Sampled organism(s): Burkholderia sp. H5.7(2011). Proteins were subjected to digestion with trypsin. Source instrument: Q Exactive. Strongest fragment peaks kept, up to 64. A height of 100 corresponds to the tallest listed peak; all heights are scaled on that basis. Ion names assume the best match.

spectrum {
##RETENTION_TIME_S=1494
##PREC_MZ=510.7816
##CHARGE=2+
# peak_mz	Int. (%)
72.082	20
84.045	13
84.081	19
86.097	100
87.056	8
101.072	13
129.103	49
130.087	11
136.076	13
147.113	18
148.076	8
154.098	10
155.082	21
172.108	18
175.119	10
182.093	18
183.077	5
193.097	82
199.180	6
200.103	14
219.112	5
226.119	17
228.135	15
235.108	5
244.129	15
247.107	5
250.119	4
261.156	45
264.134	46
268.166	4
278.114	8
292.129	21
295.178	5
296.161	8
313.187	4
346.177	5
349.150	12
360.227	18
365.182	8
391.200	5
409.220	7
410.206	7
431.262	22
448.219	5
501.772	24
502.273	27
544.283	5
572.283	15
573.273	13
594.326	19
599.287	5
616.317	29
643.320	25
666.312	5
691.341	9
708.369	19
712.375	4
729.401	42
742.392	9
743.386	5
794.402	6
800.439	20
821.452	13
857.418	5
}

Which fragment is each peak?
147.113  y1 +K
261.156  y2 +N
360.227  y3 +V
431.262  y4 +A
594.326  y5 +Y
708.369  y6 +N
821.452  y7 +L
200.103  b2 +QA
313.187  b3 +L
129.103  y1-H2O
130.087  y1-NH3
244.129  y2-NH3
691.341  y6-NH3
346.177  y6-NH3^2+
182.093  b2-H2O
183.077  b2-NH3
295.178  b3-H2O
296.161  b3-NH3
409.220  b4-H2O
410.206  b4-NH3
572.283  b5-H2O
573.273  b5-NH3
643.320  b6-H2O
742.392  b7-H2O
857.418  b8-NH3
101.072  a1
172.108  a2
501.772  precursor-H2O^2+
228.135  int LN
235.108  int YA
250.119  int NY-CO
278.114  int NY
349.150  int NYA
391.200  int LNY
448.219  int NYAV
72.082  imm(V)
84.045  imm(Q-NH3)
84.081  imm(K-NH3)
86.097  imm(L/I)
87.056  imm(N)
136.076  imm(Y)
502.273  precursor-H2O^2+ isotope

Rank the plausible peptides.
QALNYAVNK (confidence 0.99)

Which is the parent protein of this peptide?
Glutathione-binding protein GsiB (DM43_1087, A0AA88YXM1, Burkholderia cepacia), residues 294 to 302 (other genes whose proteins hold it: 5).

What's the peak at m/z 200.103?
The ion b2 gives the peak at m/z 200.103; it corresponds to the first 2 residues (QA), charge 1+.

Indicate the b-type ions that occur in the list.
b2 and b3.